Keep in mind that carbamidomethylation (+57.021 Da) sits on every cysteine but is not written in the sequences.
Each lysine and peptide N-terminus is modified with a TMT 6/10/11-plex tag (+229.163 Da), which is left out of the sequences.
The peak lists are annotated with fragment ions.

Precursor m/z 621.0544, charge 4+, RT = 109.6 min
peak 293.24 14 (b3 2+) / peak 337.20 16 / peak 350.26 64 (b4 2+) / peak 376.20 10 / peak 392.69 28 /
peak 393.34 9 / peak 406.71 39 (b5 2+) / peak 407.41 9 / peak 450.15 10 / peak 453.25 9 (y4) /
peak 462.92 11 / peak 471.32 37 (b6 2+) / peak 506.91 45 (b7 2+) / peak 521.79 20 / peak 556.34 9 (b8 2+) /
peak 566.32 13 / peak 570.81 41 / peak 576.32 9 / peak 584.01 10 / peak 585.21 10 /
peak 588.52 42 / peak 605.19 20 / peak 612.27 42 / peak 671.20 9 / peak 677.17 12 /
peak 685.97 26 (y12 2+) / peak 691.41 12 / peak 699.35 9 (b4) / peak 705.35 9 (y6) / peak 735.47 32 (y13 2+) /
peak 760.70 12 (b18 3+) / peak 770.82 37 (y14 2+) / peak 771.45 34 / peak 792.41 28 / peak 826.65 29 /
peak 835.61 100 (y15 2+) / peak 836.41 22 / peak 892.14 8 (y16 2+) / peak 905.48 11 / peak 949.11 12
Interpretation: HAM[Oxidation]NLEAVNTYEGTHDIHAL [fairly high]
Modifications: oxidation on M3; Elemental formula: C104[13C]4H166N29[15N]O35S; Precursor mass error: -2.9 ppm; Backbone bonds with an ion: 9 of 19; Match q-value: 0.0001; Protein's organism: Rattus norvegicus; Cleavage: one end was not made by the enzyme; Stretches of unproven order: H1-M3, N9-T14, H15-D16, I17-H18, A19-L20

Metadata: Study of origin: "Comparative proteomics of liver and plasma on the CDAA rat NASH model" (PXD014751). This one is from Rattus norvegicus. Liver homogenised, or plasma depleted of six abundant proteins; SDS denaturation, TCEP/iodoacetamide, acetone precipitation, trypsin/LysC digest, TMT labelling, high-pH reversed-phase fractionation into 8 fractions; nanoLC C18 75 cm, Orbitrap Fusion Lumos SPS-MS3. Proteolytic enzyme: trypsin. Acquisition details: instrument Orbitrap Fusion Lumos, fragmentation CID. Fragment masses are of low resolution, good to about 0.5 m/z.